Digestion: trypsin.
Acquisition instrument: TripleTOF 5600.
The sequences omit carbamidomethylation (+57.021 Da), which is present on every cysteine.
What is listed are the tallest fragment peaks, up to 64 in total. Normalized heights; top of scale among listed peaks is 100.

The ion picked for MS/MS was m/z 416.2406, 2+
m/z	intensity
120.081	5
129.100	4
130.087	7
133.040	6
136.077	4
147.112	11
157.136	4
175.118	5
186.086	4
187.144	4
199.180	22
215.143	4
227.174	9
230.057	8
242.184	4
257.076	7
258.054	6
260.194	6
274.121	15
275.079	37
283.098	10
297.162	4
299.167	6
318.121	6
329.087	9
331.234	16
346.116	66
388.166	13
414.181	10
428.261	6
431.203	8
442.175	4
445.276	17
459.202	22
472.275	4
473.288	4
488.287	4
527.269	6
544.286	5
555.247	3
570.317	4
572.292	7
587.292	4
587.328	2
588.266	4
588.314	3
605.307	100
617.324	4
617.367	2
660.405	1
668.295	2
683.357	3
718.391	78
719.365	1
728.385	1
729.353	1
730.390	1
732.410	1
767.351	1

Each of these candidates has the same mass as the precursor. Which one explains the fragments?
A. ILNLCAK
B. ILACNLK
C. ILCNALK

Answer: C
The number of matched b and y ions is 4 for A, 6 for B and 8 for C.

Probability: 99%
Assignments:
y1-H2O 129.10
y1-NH3 130.09
y1 147.11
int. NA 186.09
a2 199.18
b2 227.17
y2-H2O 242.18
y2 260.19
int. LC 274.12
int. CN 275.08
y3 331.23
int. CNA 346.12
int. LCN 388.17
y4 445.28
int. LCNA 459.20
b5 572.29
y5 605.31
y6 718.39